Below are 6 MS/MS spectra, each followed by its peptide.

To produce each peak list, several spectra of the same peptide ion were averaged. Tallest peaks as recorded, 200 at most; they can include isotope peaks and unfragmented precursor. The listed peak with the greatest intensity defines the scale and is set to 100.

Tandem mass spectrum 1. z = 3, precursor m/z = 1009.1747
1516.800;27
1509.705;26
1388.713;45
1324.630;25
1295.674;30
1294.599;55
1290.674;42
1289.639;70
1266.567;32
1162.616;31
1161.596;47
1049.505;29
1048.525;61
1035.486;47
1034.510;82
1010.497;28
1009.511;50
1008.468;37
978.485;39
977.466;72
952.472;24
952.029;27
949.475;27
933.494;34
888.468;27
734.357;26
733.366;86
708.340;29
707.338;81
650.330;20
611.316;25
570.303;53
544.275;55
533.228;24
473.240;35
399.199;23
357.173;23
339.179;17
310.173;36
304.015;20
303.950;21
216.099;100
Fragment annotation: 216.099 internal-SQ; 310.173 y2; 357.173 internal-QLD; 399.199 internal-PFGP; 473.240 y3; 544.275 y4; 570.303 b5; 707.338 y5; 708.340 y5+i; 733.366 b6; 734.357 b6+i; 933.494 y7; 949.475 a8; 977.466 b8; 978.485 b8+i; 1034.510 b9; 1048.525 y8; 1161.596 y9; 1162.616 y9+i; 1289.639 y10; 1294.599 b11; 1388.713 y11; 1509.705 b13; 1516.800 y12
Best match: ALDNRYPFGPYSQQVQLDLIYAYYK
Posterior probability: 99%
Alternative assignments: nothing close
Modified residues: none
Elemental formula: C143H205N33O40
Theoretical neutral mass: 3024.5022 Da
Share of listed intensity explained: 69%

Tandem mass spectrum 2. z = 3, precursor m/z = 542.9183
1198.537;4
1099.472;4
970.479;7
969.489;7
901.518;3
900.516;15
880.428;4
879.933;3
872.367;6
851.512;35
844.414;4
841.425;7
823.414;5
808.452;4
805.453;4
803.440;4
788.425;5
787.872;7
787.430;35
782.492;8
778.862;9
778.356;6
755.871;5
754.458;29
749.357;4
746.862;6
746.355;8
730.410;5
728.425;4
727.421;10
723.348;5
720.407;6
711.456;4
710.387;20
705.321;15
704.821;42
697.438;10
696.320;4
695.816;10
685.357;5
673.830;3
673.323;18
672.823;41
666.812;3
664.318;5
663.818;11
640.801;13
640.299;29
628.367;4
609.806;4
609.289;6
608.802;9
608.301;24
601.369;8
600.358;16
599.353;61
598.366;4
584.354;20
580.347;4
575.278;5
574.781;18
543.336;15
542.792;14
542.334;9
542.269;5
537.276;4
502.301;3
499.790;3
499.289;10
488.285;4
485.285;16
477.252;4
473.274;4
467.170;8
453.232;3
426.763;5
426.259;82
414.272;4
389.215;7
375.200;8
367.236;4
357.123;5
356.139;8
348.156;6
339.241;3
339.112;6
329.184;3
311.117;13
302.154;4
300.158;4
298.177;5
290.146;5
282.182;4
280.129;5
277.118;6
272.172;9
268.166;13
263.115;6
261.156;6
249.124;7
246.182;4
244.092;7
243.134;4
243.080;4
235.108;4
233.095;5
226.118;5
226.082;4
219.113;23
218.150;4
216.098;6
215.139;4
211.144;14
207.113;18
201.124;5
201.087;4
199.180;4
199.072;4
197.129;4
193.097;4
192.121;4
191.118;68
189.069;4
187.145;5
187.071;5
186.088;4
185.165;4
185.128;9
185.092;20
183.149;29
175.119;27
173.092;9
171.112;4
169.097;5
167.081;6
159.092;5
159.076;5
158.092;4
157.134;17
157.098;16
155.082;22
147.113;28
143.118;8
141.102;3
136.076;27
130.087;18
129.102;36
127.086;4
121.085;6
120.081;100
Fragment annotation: 120.081 immonium F; 121.085 immonium F+i; 129.102 y1-H2O; 130.087 y1-NH3; 147.113 y1; 159.092 immonium W; 191.118 a2; 192.121 a2+i; 219.113 b2; 246.182 y2; 348.156 b3; 453.232 y8^2; 473.274 y5-CH4SO; 537.276 y5; 574.781 y10^2; 575.278 y10^2+i; 608.301 y11-CH4SO^2; 608.802 y11-CH4SO^2+i; 640.299 y11^2; 640.801 y11^2+i; 672.823 y12-CH4SO^2; 673.323 y12-CH4SO^2+i; 673.830 y12-CH4SO^2+2i; 685.357 y7-CH4SO; 695.816 y12-H2O^2; 696.320 y12-H2O^2+i; 704.821 y12^2; 705.321 y12^2+i; 746.355 y13-CH4SO^2; 746.862 y13-CH4SO^2+i; 749.357 y7; 778.356 y13^2; 778.862 y13^2+i
Best match: AFEMGWRPDM(ox)SGVK
Posterior probability: 98%
Alternative assignments: nothing close
Modified residues: oxidation on M10
Elemental formula: C71H107N19O21S2
Theoretical neutral mass: 1625.7330 Da
Share of listed intensity explained: 35%

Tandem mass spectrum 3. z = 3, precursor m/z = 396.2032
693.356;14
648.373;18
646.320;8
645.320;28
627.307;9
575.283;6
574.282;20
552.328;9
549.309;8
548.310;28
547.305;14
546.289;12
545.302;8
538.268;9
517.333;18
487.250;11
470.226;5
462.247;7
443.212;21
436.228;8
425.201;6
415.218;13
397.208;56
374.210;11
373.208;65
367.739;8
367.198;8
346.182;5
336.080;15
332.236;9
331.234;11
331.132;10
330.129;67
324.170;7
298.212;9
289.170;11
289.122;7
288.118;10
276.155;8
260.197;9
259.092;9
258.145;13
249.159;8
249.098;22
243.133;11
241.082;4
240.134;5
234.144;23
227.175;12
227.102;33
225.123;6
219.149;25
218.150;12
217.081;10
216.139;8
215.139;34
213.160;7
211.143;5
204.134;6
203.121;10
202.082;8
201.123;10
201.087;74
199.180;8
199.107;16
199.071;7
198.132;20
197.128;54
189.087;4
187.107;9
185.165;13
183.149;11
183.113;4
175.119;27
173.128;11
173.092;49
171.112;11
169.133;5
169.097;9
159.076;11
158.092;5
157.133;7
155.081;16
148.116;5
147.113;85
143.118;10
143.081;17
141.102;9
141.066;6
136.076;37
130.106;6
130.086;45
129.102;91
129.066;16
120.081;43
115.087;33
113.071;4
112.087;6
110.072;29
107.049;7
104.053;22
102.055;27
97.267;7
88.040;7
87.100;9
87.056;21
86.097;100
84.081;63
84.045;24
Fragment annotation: 84.045 immonium E-H2O; 84.081 immonium K-NH3; 86.097 immonium L/I; 87.056 immonium N; 87.100 immonium L/I+i; 102.055 immonium E; 129.102 y1-H2O; 130.086 y1-NH3; 130.106 y1-H2O+i; 147.113 y1; 148.116 y1+i; 173.092 a2; 187.107 y3^2; 201.087 b2; 258.145 y2-H2O; 276.155 y2; 330.129 b3; 331.132 b3+i; 373.208 y3; 374.210 y3+i; 415.218 a4; 425.201 b4-H2O; 443.212 b4; 470.226 y4-NH3; 487.250 y4; 574.282 y5; 575.283 y5+i; 627.307 y6-H2O; 645.320 y6; 646.320 y6+i
Best match: AEEIVASNPEK
Posterior probability: 99%
Alternative assignments: nothing close
Modified residues: none
Elemental formula: C50H83N13O20
Theoretical neutral mass: 1185.5877 Da
Share of listed intensity explained: 46%

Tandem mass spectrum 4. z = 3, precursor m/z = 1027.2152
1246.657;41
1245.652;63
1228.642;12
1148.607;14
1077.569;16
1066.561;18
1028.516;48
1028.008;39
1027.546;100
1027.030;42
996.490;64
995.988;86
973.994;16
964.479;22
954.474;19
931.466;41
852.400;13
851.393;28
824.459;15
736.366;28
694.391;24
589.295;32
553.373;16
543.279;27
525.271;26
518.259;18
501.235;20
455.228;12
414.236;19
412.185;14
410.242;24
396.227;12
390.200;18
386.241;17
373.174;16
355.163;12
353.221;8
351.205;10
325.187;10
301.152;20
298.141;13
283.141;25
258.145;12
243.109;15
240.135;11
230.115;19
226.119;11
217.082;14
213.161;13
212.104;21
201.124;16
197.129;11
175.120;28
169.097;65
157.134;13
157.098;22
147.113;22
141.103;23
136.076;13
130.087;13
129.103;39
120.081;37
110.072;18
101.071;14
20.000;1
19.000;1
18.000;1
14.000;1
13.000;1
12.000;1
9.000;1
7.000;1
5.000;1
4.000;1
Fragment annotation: 101.071 a2; 120.081 immonium F; 129.103 y1-H2O; 130.087 y1-NH3; 141.103 internal-PA-CO; 147.113 y1; 157.098 internal-GV; 169.097 internal-PA; 201.124 internal-VT; 212.104 b3-H2O; 217.082 internal-TD; 230.115 b3; 243.109 internal-QN; 258.145 y2-H2O; 283.141 b4-H2O; 298.141 internal-EPA; 301.152 b4; 373.174 y3-NH3; 386.241 a5; 390.200 y3; 396.227 b5-H2O; 410.242 internal-PALQ; 414.236 b5; 501.235 y4-NH3; 518.259 y4; 525.271 b6-H2O; 543.279 b6; 589.295 y5; 736.366 y6; 824.459 b9; 851.393 y7; 852.400 y7+i; 964.479 y8; 1066.561 b11; 1077.569 y9; 1148.607 y10; 1245.652 y11; 1246.657 y11+i
Best match: AGTALEPALQNVAIGVTDIPALLDFAQNEK
Posterior probability: 99%
Alternative assignments: nothing close
Modified residues: none
Elemental formula: C137H223N35O45
Theoretical neutral mass: 3078.6237 Da
Share of listed intensity explained: 56%

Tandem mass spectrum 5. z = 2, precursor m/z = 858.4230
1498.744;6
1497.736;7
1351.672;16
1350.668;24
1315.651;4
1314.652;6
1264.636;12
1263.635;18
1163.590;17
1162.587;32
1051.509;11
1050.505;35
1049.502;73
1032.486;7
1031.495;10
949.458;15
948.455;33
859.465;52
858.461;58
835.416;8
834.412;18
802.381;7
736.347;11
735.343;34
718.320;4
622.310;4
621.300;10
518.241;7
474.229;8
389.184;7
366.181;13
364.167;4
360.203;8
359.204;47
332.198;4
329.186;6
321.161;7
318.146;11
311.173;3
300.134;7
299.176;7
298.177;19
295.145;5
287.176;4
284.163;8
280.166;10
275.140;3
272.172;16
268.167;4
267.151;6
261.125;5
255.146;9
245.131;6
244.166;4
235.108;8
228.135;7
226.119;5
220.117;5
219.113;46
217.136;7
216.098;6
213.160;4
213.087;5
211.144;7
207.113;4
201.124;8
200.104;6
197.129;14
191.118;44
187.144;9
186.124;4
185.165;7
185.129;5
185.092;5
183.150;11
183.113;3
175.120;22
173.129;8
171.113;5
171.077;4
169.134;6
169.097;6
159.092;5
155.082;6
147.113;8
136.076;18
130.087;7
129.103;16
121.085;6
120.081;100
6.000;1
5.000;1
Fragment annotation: 120.081 immonium F; 121.085 immonium F+i; 175.120 y1; 185.092 internal-SP; 191.118 a2; 207.113 internal-FS-CO; 216.098 internal-TN; 219.113 b2; 220.117 b2+i; 235.108 internal-FS; 255.146 y2-NH3; 267.151 internal-FF-CO; 272.172 y2; 295.145 internal-FF; 311.173 internal-LTN-H2O; 329.186 internal-LTN; 359.204 y3; 360.203 y3+i; 366.181 b3; 474.229 y4; 621.300 y5; 622.310 y5+i; 718.320 y6-NH3; 735.343 y6; 736.347 y6+i; 834.412 y7; 835.416 y7+i; 948.455 y8; 949.458 y8+i; 1031.495 y9-H2O; 1032.486 y9-H2O+i; 1049.502 y9; 1050.505 y9+i; 1051.509 y9+2i; 1162.587 y10; 1163.590 y10+i; 1263.635 y11; 1264.636 y11+i; 1350.668 y12; 1351.672 y12+i; 1497.736 y13; 1498.744 y13+i
Best match: AFFSTLTNVNFDSPR
Posterior probability: 99%
Alternative assignments: nothing close
Modified residues: none
Elemental formula: C78H114N20O24
Theoretical neutral mass: 1714.8315 Da
Share of listed intensity explained: 64%

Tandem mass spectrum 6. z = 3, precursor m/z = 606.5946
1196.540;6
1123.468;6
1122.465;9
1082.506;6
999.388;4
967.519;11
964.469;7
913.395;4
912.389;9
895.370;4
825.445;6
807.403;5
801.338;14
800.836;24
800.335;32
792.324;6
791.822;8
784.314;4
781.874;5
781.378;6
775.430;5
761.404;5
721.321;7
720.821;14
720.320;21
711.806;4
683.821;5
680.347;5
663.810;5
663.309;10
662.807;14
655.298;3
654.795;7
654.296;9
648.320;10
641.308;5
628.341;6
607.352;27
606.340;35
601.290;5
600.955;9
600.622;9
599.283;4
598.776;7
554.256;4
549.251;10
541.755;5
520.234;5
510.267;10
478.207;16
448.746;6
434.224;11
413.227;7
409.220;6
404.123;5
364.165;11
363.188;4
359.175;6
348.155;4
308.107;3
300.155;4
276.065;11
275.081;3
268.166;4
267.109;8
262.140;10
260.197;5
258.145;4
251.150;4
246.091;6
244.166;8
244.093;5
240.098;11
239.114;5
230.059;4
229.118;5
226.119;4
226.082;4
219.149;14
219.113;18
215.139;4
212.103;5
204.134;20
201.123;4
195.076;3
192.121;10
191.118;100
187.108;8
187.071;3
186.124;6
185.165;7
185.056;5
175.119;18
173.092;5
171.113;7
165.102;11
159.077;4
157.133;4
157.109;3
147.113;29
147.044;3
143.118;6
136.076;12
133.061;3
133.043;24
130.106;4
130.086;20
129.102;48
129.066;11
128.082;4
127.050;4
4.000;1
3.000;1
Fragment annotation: 129.102 y1-H2O; 130.086 y1-NH3; 130.106 y1-H2O+i; 133.043 immonium C(cam); 136.076 immonium Y; 143.118 internal-GI-CO; 147.113 y1; 171.113 internal-GI; 186.124 y2-H2O; 187.108 y2-NH3; 191.118 a2; 192.121 a2+i; 204.134 y2; 219.113 b2; 244.093 internal-DQ; 275.081 internal-NC(cam); 276.065 internal-C(cam)D; 308.107 internal-FC(cam); 364.165 y3; 404.123 internal-C(cam)DQ; 478.207 y4; 541.755 y9^2; 598.776 y10^2; 599.283 y10^2+i; 654.296 y11-NH3^2; 654.795 y11-NH3^2+i; 655.298 y11-NH3^2+2i; 662.807 y11^2; 663.309 y11^2+i; 663.810 y11^2+2i; 711.806 y12-NH3^2; 720.320 y12^2; 720.821 y12^2+i; 721.321 y12^2+2i; 791.822 y13-NH3^2; 792.324 y13-NH3^2+i; 800.335 y13^2; 800.836 y13^2+i; 801.338 y13^2+2i; 895.370 y7-NH3; 1082.506 y9; 1196.540 y10
Best match: AFC(cam)DQNGIRYDNC(cam)GK
Posterior probability: 99%
Alternative assignments: nothing close
Modified residues: carbamidomethylation on C3 and carbamidomethylation on C13
Elemental formula: C74H112N24O26S2
Theoretical neutral mass: 1816.7621 Da
Share of listed intensity explained: 55%

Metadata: Taxon: Escherichia coli. Method used for fragmentation: HCD.